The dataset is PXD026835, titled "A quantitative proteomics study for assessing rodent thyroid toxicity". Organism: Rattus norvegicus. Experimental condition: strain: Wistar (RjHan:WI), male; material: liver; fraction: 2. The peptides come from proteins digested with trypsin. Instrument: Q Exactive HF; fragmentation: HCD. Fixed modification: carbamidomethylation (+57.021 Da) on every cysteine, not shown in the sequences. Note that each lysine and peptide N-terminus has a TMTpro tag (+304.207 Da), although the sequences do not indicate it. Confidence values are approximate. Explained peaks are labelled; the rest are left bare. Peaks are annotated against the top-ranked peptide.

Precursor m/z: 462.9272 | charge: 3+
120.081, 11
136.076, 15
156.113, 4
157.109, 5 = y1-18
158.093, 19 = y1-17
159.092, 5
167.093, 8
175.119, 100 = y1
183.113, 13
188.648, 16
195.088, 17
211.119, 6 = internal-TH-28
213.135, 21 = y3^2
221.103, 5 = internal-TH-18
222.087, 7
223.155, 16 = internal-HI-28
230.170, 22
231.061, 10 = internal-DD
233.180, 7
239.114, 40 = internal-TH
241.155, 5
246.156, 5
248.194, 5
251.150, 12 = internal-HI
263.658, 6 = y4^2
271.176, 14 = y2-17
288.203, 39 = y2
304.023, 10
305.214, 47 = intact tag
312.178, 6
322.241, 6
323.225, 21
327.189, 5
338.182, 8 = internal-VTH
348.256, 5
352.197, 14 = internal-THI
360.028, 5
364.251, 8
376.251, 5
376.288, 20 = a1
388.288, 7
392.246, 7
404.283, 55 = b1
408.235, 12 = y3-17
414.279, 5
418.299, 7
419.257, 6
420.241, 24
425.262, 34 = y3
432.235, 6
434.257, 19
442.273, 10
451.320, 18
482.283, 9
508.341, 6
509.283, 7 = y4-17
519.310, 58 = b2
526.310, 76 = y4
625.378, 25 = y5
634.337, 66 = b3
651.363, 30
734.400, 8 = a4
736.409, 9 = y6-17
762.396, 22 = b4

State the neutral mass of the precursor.
1385.760 Da [(m/z − 1.00728) × 3].

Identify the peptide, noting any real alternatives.
#1 VDDQVTHIR, 0.99

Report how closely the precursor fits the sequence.
We calculate m/z 462.9269, so the error is +0.7 ppm.

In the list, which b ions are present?
b1, b2, b3 and b4.